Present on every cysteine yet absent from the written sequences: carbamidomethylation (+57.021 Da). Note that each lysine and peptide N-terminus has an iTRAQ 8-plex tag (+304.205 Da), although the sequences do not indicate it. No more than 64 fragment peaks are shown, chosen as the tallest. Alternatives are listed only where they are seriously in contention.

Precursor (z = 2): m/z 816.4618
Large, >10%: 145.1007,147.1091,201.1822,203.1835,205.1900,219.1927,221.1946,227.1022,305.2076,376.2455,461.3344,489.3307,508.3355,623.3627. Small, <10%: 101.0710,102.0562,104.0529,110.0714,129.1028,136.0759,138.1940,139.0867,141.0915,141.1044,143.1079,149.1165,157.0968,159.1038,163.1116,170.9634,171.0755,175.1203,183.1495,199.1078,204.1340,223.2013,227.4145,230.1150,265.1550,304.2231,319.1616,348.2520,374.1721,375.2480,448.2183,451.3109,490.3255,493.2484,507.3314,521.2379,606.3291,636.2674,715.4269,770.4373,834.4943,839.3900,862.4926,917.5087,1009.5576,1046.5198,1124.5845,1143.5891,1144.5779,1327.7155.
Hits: {"ALPEFFN[Deamidated]GK": "99%"}
PTMs: deamidation on N7 | Precursor mass error: -5.5 ppm | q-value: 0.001 | Measured neutral mass: 1630.909 Da | Order taken from the database: P3-E4
Peak labels:
  199.11 int PE-CO
  227.10 int PE
  348.25 a1
  376.25 b1
  451.31 y1
  461.33 a2
  489.33 b2
  490.33 y2-H2O
  508.34 y2
  521.24 int PEFF
  623.36 y3
  715.43 b4
  770.44 y4
  834.49 a5
  862.49 b5
  1009.56 b6
  1124.58 b7
  1143.59 y7

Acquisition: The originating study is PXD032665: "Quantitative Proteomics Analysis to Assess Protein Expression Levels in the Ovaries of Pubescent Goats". The sample is from Capra hircus. Conditions of this sample: strain: Anhui white goat; material: ovary; itraq mix: prepubertal and pubertal ovaries. For digestion, trypsin was used. Spectra were acquired on Q Exactive HF.